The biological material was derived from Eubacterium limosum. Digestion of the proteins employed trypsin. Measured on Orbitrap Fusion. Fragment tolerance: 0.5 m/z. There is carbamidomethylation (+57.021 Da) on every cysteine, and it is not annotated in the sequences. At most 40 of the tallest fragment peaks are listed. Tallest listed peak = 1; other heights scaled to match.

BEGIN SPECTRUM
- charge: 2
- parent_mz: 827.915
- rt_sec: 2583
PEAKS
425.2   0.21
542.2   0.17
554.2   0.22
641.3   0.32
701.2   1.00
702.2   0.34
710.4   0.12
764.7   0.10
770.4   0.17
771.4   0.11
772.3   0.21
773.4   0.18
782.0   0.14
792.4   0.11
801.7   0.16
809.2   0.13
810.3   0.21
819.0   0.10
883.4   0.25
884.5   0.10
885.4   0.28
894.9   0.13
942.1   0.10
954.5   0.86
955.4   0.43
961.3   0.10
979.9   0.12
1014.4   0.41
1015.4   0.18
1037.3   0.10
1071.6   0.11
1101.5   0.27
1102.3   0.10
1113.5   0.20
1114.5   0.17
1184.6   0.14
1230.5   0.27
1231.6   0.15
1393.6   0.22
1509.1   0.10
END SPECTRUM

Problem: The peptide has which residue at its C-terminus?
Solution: K = lysine.

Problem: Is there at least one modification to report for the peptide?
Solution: Negative.

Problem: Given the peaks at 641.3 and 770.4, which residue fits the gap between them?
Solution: The spacing of 129.1 matches glutamate (E), whose residue mass is 129.0.

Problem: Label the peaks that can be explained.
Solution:
- y3, 425.2
- b5, 542.2
- y4, 554.2
- b6, 641.3
- y5, 701.2
- y5 iso1, 702.2
- b7, 770.4
- y6, 772.3
- p-H2O++, 819.0
- b8, 883.4
- b8 iso1, 884.5
- y7, 885.4
- b9, 954.5
- b9 iso1, 955.4
- y8, 1014.4
- y8 iso1, 1015.4
- b10, 1101.5
- b10 iso1, 1102.3
- y9, 1113.5
- y9 iso1, 1114.5
- y10, 1184.6
- b11, 1230.5
- b11 iso1, 1231.6
- b12, 1393.6

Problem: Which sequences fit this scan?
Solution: DLLEAVEIAFEYDK
Certainty: very high

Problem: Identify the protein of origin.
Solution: Glutathione biosynthesis bifunctional protein GshAB (gshAB, A0ABT5UR98), residues 571 to 584.

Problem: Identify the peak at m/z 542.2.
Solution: The identity of the m/z 542.2 peak is b5: the first 5 residues (DLLEA), charge 1+.

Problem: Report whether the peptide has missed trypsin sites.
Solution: There are none.